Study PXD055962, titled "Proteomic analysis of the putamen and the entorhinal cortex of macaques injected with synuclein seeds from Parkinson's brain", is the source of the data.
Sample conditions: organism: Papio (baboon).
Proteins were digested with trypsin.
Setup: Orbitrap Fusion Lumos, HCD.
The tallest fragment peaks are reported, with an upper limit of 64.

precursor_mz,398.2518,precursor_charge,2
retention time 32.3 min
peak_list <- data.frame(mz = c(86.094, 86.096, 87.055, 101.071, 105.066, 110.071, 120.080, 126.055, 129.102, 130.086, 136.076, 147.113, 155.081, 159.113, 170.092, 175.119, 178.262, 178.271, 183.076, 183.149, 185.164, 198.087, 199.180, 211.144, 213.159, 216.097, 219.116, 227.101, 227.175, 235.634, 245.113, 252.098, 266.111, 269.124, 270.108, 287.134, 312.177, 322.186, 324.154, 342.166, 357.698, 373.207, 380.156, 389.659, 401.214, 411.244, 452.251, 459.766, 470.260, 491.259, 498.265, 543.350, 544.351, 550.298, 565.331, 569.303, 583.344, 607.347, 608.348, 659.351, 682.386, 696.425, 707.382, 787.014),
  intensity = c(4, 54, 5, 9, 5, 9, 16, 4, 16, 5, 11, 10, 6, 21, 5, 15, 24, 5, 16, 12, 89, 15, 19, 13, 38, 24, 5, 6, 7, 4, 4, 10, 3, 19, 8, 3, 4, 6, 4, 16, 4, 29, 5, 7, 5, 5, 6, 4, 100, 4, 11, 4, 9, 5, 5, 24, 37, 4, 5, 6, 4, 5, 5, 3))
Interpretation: VILPPEK, confident
Formula: C38H66N8O10 | Calculated monoisotopic mass: 794.4902 Da | Precursor error: -1.4 ppm | Share of listed intensity explained: 54% | Cleavages seen: 5 of 6
Labelled peaks:
mz,ion
147.11,y1
373.21,y3
470.26,y4
235.63,y4 2+
583.34,y5
696.43,y6
213.16,b2
129.10,y1-H2O
130.09,y1-NH3
452.25,y4-H2O
565.33,y5-H2O
185.16,a2
183.15,internal LP-CO
199.18,internal IL-CO
211.14,internal LP
227.10,internal PE
227.18,internal IL
324.15,internal PPE
86.10,imm(L/I)